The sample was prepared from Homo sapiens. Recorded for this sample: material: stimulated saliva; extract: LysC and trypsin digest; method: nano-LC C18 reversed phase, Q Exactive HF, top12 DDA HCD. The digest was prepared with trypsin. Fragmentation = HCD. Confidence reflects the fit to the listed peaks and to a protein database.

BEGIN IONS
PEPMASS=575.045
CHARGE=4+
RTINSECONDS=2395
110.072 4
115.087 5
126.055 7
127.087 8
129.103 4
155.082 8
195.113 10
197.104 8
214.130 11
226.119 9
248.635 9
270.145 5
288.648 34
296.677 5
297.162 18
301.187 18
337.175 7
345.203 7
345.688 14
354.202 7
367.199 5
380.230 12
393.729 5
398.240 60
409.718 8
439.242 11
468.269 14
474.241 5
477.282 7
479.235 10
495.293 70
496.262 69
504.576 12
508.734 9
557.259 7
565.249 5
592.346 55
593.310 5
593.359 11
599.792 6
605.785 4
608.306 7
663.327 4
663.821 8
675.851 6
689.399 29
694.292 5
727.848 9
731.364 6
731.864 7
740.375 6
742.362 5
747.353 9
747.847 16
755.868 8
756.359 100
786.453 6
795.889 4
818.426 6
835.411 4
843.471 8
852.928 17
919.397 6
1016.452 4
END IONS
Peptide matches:
  GRPQGPPQQ[+0.9840]GGHQQGPPPPPPGK (secure)
PTMs: deamidation on Q9
Elemental formula: C100H153N33O30
Theoretical neutral mass: 2296.1461 Da
Share of listed intensity explained: 85%
Cleavages seen: 16 of 22
Organism: Homo sapiens
Residues whose order the peaks leave open: G1-R2, P3-Q4, G10-H12, P21-K23
Fragment ions: [(301.187, "y3"), (398.240, "y4"), (495.293, "y5"), (592.346, "y6"), (296.677, "y6(2+)"), (689.399, "y7"), (345.203, "y7(2+)"), (786.453, "y8"), (393.729, "y8(2+)"), (843.471, "y9"), (675.851, "y14(2+)"), (740.375, "y15(2+)"), (852.928, "y17(2+)"), (214.130, "b2"), (439.242, "b4"), (496.262, "b5"), (248.635, "b5(2+)"), (297.162, "b6(2+)"), (345.688, "b7(2+)"), (818.426, "b8"), (409.718, "b8(2+)"), (474.241, "b9(2+)"), (599.792, "b12(2+)"), (663.821, "b13(2+)"), (727.848, "b14(2+)"), (756.359, "b15(2+)"), (504.576, "b15(3+)"), (129.103, "y1-18"), (380.230, "y4-18"), (731.864, "y15-17(2+)"), (197.104, "b2-17"), (479.235, "b5-17"), (288.648, "b6-17(2+)"), (337.175, "b7-17(2+)"), (747.353, "b15-18(2+)"), (747.847, "b15-17(2+)"), (468.269, "a5"), (127.087, "internal GP-28"), (155.082, "internal GP"), (195.113, "internal PP"), (226.119, "internal PQ"), (110.072, "imm(H)")]